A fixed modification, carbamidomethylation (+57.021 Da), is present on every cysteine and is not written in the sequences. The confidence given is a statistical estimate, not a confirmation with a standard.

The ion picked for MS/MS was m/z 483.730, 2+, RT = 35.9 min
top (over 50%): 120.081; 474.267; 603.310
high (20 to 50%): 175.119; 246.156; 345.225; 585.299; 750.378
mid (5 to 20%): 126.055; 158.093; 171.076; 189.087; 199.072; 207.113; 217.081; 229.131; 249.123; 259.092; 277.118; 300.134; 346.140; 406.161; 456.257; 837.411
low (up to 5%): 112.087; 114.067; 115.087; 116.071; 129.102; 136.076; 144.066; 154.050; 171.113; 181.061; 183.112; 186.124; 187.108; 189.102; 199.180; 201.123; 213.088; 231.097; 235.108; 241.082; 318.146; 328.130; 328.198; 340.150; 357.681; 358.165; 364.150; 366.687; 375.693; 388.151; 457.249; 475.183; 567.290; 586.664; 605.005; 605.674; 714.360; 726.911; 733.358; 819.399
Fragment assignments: 175.119 y1 +R; 246.156 y2 +A; 345.225 y3 +V; 474.267 y4 +E; 603.310 y5 +E; 750.378 y6 +F; 375.693 y6^2; 837.411 y7 +S; 217.081 b2 +ES; 364.150 b3 +F; 158.093 y1-NH3; 229.131 y2-NH3; 328.198 y3-NH3; 456.257 y4-H2O; 585.299 y5-H2O; 733.358 y6-NH3; 366.687 y6-H2O^2; 819.399 y7-H2O; 199.072 b2-H2O; 346.140 b3-H2O; 475.183 b4-H2O; 189.087 a2; 171.113 int. VA; 207.113 int. SF-CO; 231.097 int. EE-CO; 235.108 int. SF; 241.082 int. EE-H2O; 249.123 int. FE-CO; 259.092 int. EE; 277.118 int. FE; 388.151 int. FEE-H2O; 406.161 int. FEE; 112.087 Imm-R-NH3; 120.081 Imm-F
Best hit: ESFEEVAR (secure)
PTMs: none
Matched intensity: 87%
Bond coverage: 7 of 7
Source protein: D-amino-acid oxidase (DAO, P14920)
Neutral mass: 965.445 Da

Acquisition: This sample is of Homo sapiens origin. Fragmentation was carried out by HCD.